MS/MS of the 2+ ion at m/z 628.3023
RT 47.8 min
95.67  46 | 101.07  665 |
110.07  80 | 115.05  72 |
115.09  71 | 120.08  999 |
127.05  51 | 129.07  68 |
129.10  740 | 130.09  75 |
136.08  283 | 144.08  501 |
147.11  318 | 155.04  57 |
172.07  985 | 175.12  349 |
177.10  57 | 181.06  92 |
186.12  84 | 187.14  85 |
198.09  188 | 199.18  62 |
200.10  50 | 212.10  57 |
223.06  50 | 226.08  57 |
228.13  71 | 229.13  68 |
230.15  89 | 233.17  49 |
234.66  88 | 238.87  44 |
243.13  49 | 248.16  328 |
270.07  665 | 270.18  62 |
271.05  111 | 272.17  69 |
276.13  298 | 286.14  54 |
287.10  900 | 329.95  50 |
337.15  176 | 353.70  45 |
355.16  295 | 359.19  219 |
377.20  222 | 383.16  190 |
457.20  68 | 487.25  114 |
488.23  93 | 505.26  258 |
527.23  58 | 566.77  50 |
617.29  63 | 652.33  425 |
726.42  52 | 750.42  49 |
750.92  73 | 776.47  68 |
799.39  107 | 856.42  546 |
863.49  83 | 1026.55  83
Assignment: [Carbamyl]-QDLGFFQETK
Est. probability: 99%
Mods: carbamylation on the N-terminus | Matched intensity: 71% | Backbone bonds with an ion: 9 of 9 | Source protein: Antigen peptide transporter 2 (TAP2, Q03519) | Protein positions: 236-245 | Precursor neutral mass: 1254.590 Da | Residues whose order the peaks leave open: none
Fragment ions: 101.07 imm Q | 120.08 imm F | 129.10 y1-H2O | 130.09 y1-NH3 | 144.08 a1 | 147.11 y1 | 172.07 b1 | 230.15 y2-H2O | 248.16 y2 | 270.07 b2-NH3 | 276.13 internal-FQ | 286.14 internal-DLG | 287.10 b2 | 359.19 y3-H2O | 377.20 y3 | 383.16 b3-NH3 | 457.20 b4 | 487.25 y4-H2O | 488.23 y4-NH3 | 505.26 y4 | 652.33 y5 | 799.39 y6 | 856.42 y7

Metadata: Organism(s): Homo sapiens. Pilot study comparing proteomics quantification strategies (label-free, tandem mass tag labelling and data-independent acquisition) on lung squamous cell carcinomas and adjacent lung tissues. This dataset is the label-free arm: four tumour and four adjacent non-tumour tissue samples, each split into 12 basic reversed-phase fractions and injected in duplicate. Recorded for this sample: material: lung tissue; clinical group: lung squamous cell carcinoma tumor; method: label-free LC-MS/MS, Q Exactive, basic reversed-phase fractionation; fraction: bRPLC fraction 09. The peptides result from digestion with trypsin. MS2 fragmentation method: HCD.